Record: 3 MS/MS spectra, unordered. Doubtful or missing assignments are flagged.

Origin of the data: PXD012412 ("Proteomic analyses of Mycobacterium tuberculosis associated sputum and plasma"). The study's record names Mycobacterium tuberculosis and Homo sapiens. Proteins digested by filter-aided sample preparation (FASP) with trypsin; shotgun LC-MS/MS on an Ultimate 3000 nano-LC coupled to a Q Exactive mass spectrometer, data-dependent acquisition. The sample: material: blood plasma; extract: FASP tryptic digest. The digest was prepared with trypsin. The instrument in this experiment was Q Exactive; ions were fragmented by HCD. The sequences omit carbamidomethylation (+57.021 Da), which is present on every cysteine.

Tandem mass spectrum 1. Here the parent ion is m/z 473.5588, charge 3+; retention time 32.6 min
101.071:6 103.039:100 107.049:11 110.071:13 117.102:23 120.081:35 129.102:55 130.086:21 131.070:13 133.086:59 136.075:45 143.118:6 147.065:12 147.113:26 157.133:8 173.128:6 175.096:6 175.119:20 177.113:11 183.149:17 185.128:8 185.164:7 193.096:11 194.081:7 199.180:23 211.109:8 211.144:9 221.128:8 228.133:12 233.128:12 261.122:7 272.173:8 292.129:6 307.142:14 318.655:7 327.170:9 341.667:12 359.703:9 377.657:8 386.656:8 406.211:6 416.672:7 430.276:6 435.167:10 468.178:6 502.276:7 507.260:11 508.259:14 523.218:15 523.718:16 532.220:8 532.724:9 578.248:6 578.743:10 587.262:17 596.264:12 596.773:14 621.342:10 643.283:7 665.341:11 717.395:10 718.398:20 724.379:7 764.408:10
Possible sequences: unassigned

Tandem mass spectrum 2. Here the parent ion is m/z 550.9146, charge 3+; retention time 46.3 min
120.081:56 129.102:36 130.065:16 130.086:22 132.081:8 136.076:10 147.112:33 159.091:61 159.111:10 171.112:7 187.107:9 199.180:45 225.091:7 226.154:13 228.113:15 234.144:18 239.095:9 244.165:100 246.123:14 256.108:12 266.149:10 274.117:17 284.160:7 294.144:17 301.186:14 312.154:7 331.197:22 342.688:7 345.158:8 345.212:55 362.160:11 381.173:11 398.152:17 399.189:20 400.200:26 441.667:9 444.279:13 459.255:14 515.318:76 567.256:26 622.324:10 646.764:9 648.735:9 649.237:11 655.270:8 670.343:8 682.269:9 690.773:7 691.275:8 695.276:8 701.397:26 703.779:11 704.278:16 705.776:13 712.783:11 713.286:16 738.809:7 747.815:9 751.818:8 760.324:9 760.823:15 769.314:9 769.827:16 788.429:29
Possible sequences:
1. LLDNWDSVTSTFSK + a calcium ion in place of two protons (+37.947 Da) (site open) | low, 40%
Fragment assignments: 120.081 -> F immonium; 129.102 -> y1-H2O; 130.086 -> y1-NH3; 147.112 -> y1; 159.091 -> W immonium; 199.180 -> a2; 234.144 -> y2; 655.270 -> y11²⁺; 670.343 -> y6; 703.779 -> y12-H2O²⁺; 704.278 -> y12-H2O²⁺ M+1; 712.783 -> y12²⁺; 713.286 -> y12²⁺ M+1; 760.324 -> y13-H2O²⁺; 760.823 -> y13-H2O²⁺ M+1

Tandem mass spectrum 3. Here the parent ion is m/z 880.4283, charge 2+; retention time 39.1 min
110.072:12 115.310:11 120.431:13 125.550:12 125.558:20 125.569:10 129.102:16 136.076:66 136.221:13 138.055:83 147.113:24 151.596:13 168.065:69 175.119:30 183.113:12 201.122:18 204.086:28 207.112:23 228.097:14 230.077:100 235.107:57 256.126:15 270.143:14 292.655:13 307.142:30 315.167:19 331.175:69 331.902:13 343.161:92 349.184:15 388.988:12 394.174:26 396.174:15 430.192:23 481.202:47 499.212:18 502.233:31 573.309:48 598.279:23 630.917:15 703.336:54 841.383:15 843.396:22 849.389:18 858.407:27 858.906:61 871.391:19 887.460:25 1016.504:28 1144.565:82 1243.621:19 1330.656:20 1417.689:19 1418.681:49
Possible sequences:
1. [+43.0058]-DALSSVQESQVAQQAR | moderate, 80%
Fragment assignments: 175.119 -> y1; 230.077 -> b2; 315.167 -> a3; 343.161 -> b3; 430.192 -> b4; 499.212 -> b5-H2O; 573.309 -> y5; 598.279 -> b6-H2O; 887.460 -> y8; 1016.504 -> y9; 1144.565 -> y10; 1243.621 -> y11; 1330.656 -> y12; 1417.689 -> y13